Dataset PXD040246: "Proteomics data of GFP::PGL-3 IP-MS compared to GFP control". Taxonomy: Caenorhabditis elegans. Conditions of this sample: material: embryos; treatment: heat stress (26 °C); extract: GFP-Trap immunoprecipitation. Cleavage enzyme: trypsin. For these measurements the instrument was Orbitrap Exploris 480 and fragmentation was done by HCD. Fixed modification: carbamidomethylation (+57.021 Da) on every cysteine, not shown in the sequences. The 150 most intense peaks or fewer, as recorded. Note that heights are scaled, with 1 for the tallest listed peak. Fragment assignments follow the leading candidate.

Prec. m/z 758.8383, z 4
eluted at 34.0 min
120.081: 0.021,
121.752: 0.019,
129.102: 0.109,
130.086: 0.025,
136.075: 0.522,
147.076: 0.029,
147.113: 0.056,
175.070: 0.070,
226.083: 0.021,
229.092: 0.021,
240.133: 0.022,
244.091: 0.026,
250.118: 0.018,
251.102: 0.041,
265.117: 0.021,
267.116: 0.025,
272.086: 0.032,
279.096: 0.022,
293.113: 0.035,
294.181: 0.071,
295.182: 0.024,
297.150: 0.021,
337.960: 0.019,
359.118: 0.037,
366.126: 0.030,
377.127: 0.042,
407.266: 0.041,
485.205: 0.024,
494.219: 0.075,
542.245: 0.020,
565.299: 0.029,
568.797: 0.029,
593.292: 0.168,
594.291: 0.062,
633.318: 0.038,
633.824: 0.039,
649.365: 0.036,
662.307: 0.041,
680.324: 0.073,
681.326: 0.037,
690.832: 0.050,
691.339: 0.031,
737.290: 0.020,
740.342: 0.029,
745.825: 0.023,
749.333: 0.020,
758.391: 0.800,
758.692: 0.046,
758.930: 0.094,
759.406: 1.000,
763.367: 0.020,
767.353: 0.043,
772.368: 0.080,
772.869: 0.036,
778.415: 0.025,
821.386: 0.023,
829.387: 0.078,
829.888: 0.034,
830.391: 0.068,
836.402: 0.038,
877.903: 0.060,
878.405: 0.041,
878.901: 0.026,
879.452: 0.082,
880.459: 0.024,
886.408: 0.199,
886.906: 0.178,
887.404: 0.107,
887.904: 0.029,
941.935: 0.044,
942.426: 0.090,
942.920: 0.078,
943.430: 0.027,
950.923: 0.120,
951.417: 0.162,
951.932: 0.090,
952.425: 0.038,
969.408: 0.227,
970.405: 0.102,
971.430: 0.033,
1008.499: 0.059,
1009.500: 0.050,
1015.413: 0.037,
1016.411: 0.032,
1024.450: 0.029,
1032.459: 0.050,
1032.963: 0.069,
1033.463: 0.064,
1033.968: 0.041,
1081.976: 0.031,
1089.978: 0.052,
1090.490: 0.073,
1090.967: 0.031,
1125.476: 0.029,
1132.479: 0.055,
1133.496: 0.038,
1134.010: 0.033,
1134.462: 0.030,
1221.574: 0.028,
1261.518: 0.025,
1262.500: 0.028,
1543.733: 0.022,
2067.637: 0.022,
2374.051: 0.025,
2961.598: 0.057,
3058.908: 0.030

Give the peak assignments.
| m/z | ion |
|---|---|
| 120.081 | imm. F |
| 129.102 | y1-H2O |
| 130.086 | y1-NH3 |
| 136.075 | imm. Y |
| 147.076 | int. SS-CO |
| 147.113 | y1 |
| 175.070 | int. SS |
| 226.083 | int. EN-H2O |
| 229.092 | int. NN |
| 244.091 | int. EN |
| 251.102 | int. DY-CO |
| 265.117 | int. YE-CO |
| 279.096 | int. DY |
| 293.113 | int. YE |
| 294.181 | y2 |
| 295.182 | y2 isotope |
| 297.150 | b5²⁺ |
| 366.126 | int. SDY |
| 377.127 | int. SSSD |
| 407.266 | y3 |
| 485.205 | b9²⁺ |
| 494.219 | b4 |
| 565.299 | a5 |
| 568.797 | y9²⁺ |
| 593.292 | b5 |
| 594.291 | b5 isotope |
| 633.318 | y10²⁺ |
| 633.824 | y10²⁺ isotope |
| 649.365 | y5 |
| 662.307 | b6-H2O |
| 680.324 | b6 |
| 681.326 | b6 isotope |
| 690.832 | y11²⁺ |
| 691.339 | y11²⁺ isotope |
| 749.333 | b7-H2O |
| 763.367 | y12-H2O²⁺ |
| 767.353 | b7 |
| 772.368 | y12²⁺ |
| 772.869 | y12²⁺ isotope |
| 778.415 | y6 |
| 829.387 | y13²⁺ |
| 829.888 | y13²⁺ isotope |
| 830.391 | y13²⁺ 2nd isotope |
| 877.903 | y14-NH3²⁺ |
| 878.405 | y14-NH3²⁺ isotope |
| 878.901 | y14-NH3²⁺ 2nd isotope |
| 879.452 | y7 |
| 880.459 | y7 isotope |
| 886.408 | y14²⁺ |
| 886.906 | y14²⁺ isotope |
| 887.404 | y14²⁺ 2nd isotope |
| 887.904 | y14²⁺ 3rd isotope |
| 941.935 | y15-H2O²⁺ |
| 942.426 | y15-NH3²⁺ |
| 942.920 | y15-NH3²⁺ isotope |
| 943.430 | y15-NH3²⁺ 2nd isotope |
| 950.923 | y15²⁺ |
| 951.417 | b9-H2O |
| 952.425 | b9-H2O isotope |
| 969.408 | b9 |
| 970.405 | b9 isotope |
| 1008.499 | y8 |
| 1009.500 | y8 isotope |
| 1032.459 | y16²⁺ |
| 1032.963 | y16²⁺ isotope |
| 1033.463 | y16²⁺ 2nd isotope |
| 1033.968 | y16²⁺ 3rd isotope |
| 1089.978 | y17²⁺ |
| 1132.479 | b10 |
| 1261.518 | b11 |
| 1543.733 | y12 |

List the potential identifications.
KSDYVSSSDYENNYDEKETENQLFK
Confidence in the match: almost certain
Other contenders: none in contention

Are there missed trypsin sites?
After K1 and K17; 2 in total.

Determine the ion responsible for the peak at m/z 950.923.
The peak at m/z 950.923 is y15²⁺: the last 15 residues (ENNYDEKETENQLFK), charge 2+.

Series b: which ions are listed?
b4, b5, b6, b7, b9, b10 and b11.